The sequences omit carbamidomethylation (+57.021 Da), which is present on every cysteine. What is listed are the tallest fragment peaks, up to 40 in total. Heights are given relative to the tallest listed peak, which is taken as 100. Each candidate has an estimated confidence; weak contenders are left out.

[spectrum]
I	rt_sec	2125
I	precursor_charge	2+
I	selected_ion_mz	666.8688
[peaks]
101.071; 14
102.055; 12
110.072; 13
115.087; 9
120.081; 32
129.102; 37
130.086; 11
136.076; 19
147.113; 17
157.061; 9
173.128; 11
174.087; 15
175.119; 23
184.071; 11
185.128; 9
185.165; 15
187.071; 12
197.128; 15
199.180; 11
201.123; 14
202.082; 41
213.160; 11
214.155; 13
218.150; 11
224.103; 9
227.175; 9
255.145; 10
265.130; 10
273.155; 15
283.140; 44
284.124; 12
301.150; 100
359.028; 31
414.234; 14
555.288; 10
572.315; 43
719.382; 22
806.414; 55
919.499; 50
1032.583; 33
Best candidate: NSVILSFPQATR - 0.99
PTMs: none
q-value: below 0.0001
From protein: Exported protein (VSAL_I0273, B6EPH8)
Species: Aliivibrio salmonicida
Identified fragments:
| m/z | ion |
|---|---|
| 301.150 | b3 |
| 806.414 | y7 |
| 919.499 | y8 |
| 283.140 | b3-H2O |
| 572.315 | y5 |
| 202.082 | b2 |
| 1032.583 | y9 |
| 120.081 | imm F |
| 175.119 | y1 |
| 719.382 | y6 |
| 273.155 | a3 |
| 185.165 | internal VI-CO |
| 174.087 | a2 |
| 201.123 | internal LS |
| 414.234 | b4 |
| 101.071 | imm Q |
| 284.124 | b3-NH3 |
| 184.071 | b2-H2O |
| 173.128 | internal LS-CO |
| 213.160 | internal VI |
| 199.180 | internal IL-CO |
| 555.288 | y5-NH3 |
| 227.175 | internal IL |

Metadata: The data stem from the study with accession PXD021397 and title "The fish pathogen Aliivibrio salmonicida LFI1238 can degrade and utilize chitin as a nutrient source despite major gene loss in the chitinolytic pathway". The sample originates from Aliivibrio salmonicida LFI1238. Experimental condition: strain: LFI1238; medium: minimal medium with 1% beta-chitin as sole carbon source; time: mid-exponential phase. The peptides come from proteins digested with trypsin. MS2 spectra: HCD, acquired on Q Exactive.